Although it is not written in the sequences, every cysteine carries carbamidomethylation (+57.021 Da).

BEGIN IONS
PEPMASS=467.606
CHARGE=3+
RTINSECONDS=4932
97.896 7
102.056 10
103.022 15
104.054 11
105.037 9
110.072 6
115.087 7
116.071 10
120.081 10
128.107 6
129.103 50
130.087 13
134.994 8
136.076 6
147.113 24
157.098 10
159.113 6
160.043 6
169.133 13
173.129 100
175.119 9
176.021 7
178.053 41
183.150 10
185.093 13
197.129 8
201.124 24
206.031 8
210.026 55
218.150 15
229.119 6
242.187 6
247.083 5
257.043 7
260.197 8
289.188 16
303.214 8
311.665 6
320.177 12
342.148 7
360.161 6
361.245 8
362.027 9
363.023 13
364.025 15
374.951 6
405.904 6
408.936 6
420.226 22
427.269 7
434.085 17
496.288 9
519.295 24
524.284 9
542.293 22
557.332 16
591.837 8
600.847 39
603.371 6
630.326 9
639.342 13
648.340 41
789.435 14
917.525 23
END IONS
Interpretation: SISPVKADELTLK [0.99]
Elemental formula: C62H109N15O21
Calculated monoisotopic mass: 1399.7922 Da
Bonds covered: 8 of 12
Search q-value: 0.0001
Measured neutral mass: 1399.796 Da
Peak annotations: 102.056 -> imm(E), 129.103 -> y1-H2O, 130.087 -> y1-NH3, 147.113 -> y1, 173.129 -> a2, 201.124 -> b2, 260.197 -> y2, 361.245 -> y3, 557.332 -> y10++, 591.837 -> y11-H2O++, 600.847 -> y11++, 603.371 -> y5, 789.435 -> y7, 917.525 -> y8
Probable co-eluting peptide: LKGQDPLEVMAAK, 3+, precursor 467.26. Ions: 218.150 -> y2, 242.187 -> b2, 289.188 -> y3, 420.226 -> y4, 427.269 -> b4, 519.295 -> y5, 542.293 -> b5, 648.340 -> y6

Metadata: Source organism: Arabidopsis thaliana. Digestion was done with trypsin. Data acquired on Q Exactive.